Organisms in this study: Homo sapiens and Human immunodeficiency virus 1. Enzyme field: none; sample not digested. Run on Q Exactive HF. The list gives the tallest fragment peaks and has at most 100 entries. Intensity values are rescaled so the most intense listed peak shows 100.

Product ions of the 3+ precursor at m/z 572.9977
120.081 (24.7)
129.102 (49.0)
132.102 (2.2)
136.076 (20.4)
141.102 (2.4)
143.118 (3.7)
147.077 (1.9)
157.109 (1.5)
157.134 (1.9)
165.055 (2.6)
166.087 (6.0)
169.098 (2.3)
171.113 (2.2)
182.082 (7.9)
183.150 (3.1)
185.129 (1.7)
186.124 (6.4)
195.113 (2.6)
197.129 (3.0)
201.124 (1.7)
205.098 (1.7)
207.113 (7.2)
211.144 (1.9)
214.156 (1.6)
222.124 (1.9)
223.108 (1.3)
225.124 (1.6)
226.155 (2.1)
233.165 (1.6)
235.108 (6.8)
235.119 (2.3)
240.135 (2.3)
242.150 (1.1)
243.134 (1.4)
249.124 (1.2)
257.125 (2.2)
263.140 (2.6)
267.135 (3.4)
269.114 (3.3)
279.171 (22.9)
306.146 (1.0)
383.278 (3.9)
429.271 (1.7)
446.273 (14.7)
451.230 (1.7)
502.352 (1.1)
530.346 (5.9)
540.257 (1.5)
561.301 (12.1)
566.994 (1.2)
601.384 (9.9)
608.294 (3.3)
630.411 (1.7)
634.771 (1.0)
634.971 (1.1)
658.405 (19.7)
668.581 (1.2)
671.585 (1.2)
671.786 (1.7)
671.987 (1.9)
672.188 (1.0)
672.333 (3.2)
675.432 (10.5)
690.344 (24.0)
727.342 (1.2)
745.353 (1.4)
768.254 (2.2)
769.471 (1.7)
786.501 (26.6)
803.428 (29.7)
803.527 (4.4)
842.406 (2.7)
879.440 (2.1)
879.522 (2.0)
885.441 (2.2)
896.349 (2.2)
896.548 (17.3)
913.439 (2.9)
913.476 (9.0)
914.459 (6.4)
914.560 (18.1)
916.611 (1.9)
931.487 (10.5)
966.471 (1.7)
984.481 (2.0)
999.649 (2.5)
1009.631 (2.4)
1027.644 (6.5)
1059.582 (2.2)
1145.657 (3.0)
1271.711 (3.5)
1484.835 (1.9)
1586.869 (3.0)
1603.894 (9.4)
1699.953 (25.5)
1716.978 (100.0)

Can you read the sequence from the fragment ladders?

Neutral mass 1715.971 Da (precursor m/z 572.9977, 3+).

Reading the y ions from the C-terminus, with water plus a proton (19.018) as the start:
y1 132.102: +113.084 = L/I
y ion 446.273: +314.171 = perhaps K + W (order unknown)
y ion 561.301: +115.028 = D
y ion 690.344: +129.043 = E
y ion 803.428: +113.084 = L/I
y ion 931.487: +128.059 = Q
y ion 1059.582: +128.095 = K
Step from the last y ion to MH+: 657.40 = a gap that this step does not resolve

b fragments, read from the N-terminus, starting with one proton (1.007):
b ion 383.278: +382.271 = a gap that this step does not resolve
b ion 530.346: +147.068 = F
b ion 601.384: +71.038 = A
b ion 658.405: +57.021 = G
b ion 786.501: +128.096 = K
b ion 914.560: +128.059 = Q
b ion 1027.644: +113.084 = L/I
b ion 1271.711: +244.067 = perhaps D + E (order unknown)
b ion 1484.835: +213.124 = perhaps G + R, or N + V (order unknown)
Mass difference, last b ion to MH+ minus H2O: 214.13 = perhaps L/I + T (order unknown)

b 1484.835 plus y 132.102 differs from the neutral mass plus two protons by 101.05 = T

Together the steps give <gap 382.271>FAGKQLED<gap 213.124>TL, with each open stretch written as its mass. Mass does not tell L from I, so L stands for either.

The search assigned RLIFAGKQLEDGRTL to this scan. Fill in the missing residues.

Gap 382.271 -> RLI (382.269)
Gap 213.124 -> GR (213.123)
Its calculated mass is 1715.968 Da, and the precursor gives 1715.971.

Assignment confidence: secure, 99%
Matched peaks: 132.102 = y1, 446.273 = y4, 561.301 = y5, 690.344 = y6, 803.428 = y7, 931.487 = y8, 1059.582 = y9, 383.278 = b3, 530.346 = b4, 601.384 = b5, 658.405 = b6, 786.501 = b7, 914.560 = b8, 1027.644 = b9, 1271.711 = b11, 1484.835 = b13, 186.124 = y3-H2O++, 672.333 = y6-H2O, 913.476 = y8-H2O, 914.459 = y8-NH3, 769.471 = b7-NH3, 896.548 = b8-H2O, 1009.631 = b9-H2O, 502.352 = a4, 630.411 = a6, 999.649 = a9, 566.994 = parent-H2O+++, 1716.978 = parent, 214.156 = internal QL-CO, 225.124 = internal LE-H2O, 242.150 = internal QL, 243.134 = internal LE, 120.081 = imm F